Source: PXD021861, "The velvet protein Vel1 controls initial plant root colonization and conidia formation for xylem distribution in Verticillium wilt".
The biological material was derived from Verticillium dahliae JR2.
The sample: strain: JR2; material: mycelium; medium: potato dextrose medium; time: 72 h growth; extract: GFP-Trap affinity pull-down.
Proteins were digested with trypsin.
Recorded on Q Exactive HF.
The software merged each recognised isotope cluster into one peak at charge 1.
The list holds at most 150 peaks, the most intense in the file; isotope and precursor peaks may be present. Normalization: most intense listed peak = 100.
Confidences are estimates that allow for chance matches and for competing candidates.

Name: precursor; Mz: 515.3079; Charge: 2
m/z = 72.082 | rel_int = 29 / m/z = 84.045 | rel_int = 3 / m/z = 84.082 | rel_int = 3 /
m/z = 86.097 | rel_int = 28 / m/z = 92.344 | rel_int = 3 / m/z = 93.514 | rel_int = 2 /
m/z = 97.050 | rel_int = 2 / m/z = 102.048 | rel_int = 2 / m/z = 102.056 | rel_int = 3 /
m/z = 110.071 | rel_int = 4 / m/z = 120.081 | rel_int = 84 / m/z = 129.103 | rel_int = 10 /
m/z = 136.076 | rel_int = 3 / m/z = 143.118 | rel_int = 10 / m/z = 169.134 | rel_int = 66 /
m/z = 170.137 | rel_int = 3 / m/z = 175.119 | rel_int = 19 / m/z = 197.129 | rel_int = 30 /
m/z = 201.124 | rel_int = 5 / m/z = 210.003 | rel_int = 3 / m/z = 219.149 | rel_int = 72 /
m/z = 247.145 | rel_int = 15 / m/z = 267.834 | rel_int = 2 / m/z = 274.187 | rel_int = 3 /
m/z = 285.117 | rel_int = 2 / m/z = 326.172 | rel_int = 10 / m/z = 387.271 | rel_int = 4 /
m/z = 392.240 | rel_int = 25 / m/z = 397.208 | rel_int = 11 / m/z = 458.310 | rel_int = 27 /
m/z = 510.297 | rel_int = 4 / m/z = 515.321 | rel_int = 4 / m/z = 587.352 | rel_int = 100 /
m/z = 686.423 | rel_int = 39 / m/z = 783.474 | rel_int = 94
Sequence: VFPVEAIVR
Confidence: 99%
Alternatives: -
Chemical formula: C49H80N12O12 | Mass error: -0.6 ppm | Taxon: Verticillium dahliae | Neutral mass: 1028.601 Da | Residues the ladder does not order: V1-F2
Fragment matches: 72.082 imm(V), 84.045 imm(E-H2O), 86.097 imm(L/I), 102.056 imm(E), 120.081 imm(F), 169.134 int. PV-CO, 170.137 int. PV-CO M+1, 175.119 y1, 197.129 int. PV, 219.149 a2, 247.145 b2, 274.187 y2, 326.172 int. PVE, 387.271 y3, 392.240 y7²⁺, 397.208 int. PVEA, 458.310 y4, 510.297 int. PVEAI, 587.352 y5, 686.423 y6, 783.474 y7